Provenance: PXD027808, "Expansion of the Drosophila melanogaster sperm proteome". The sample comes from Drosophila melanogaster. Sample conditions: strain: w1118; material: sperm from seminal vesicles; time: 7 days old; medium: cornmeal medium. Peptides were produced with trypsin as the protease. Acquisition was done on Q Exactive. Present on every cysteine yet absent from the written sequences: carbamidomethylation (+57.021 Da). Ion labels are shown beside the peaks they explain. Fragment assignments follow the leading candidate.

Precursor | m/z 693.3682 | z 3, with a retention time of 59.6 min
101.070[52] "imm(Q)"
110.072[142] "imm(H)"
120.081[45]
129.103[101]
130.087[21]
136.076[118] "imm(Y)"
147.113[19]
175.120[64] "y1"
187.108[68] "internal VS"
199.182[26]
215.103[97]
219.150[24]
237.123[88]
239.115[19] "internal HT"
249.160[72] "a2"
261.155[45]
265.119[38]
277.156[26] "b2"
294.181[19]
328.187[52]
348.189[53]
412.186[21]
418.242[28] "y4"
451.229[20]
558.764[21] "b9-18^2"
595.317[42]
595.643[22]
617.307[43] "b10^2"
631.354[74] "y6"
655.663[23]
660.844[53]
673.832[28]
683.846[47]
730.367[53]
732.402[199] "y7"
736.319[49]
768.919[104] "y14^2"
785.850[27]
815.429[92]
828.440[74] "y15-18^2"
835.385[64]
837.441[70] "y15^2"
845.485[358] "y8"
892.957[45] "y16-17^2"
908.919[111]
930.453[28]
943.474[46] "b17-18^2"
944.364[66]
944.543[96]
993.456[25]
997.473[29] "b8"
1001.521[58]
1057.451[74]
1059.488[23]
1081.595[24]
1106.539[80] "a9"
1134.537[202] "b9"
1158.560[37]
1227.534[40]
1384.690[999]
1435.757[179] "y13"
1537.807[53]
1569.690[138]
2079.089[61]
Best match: IYQHTPQEHVITNVVSGR, 90%
Modified residues: none
Formula: C91H144N28O28
Precursor mass error: +5.9 ppm
Cleavages seen: 11 of 17
Measured neutral mass: 2077.083 Da
Order taken from the database: I1-Y2, P6-E8, N13-V14, V15-G17